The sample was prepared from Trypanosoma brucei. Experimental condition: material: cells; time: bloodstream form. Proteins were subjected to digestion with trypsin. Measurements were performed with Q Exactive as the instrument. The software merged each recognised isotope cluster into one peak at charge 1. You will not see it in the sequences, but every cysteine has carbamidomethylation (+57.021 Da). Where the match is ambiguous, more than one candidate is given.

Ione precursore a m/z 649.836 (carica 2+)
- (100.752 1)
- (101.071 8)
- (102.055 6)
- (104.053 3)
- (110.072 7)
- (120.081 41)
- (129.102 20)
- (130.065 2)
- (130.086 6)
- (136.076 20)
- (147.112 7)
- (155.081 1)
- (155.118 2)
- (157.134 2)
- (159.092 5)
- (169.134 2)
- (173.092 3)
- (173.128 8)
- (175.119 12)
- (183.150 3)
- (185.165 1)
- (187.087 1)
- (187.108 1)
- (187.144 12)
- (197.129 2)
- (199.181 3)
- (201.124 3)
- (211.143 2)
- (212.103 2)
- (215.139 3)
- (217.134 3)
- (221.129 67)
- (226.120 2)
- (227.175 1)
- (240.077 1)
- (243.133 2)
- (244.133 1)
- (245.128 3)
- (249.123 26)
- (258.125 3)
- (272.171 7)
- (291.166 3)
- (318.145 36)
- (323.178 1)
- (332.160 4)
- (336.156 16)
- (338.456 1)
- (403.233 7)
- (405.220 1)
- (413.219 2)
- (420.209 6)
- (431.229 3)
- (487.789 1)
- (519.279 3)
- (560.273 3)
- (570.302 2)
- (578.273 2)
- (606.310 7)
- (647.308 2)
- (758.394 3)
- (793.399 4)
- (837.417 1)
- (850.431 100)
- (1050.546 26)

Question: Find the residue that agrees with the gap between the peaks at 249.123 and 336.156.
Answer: Here the gap is 87.033, a match for serine (S) with its residue mass of 87.032.

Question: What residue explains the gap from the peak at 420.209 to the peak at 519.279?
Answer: Taking the difference yields 99.070, in agreement with valine (V), residue mass 99.068.

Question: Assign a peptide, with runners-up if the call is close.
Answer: TFSLPFSVESGK
ID confidence: 99%
Next best: none in contention

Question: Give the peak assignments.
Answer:
* 850.43 = y8
* 221.13 = a2
* 120.08 = immonium F
* 318.15 = b3-H2O
* 1050.55 = y10
* 249.12 = b2
* 129.10 = y1-H2O
* 336.16 = b3
* 173.13 = int(SL-CO)
* 147.11 = y1
* 606.31 = y6
* 420.21 = y4
* 130.09 = y1-NH3
* 102.06 = immonium E
* 332.16 = int(PFS)
* 431.23 = b4-H2O
* 560.27 = int(PFSVE)
* 217.13 = int(PF-CO)
* 245.13 = int(PF)
* 201.12 = int(SL)
* 183.15 = int(LP-CO)
* 519.28 = y5
* 291.17 = y3
* 647.31 = int(PFSVES)
* 211.14 = int(LP)
* 187.11 = y2-NH3

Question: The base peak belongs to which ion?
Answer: Ion y8 is the peak at m/z 850.431: the last 8 residues (PFSVESGK), charge 1+.

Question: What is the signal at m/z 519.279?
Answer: The ion y5 gives the peak at m/z 519.279; it corresponds to the last 5 residues (VESGK), charge 1+.

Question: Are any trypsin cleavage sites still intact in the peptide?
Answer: No, none.

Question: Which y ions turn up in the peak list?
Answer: y1, y3, y4, y5, y6, y8 and y10.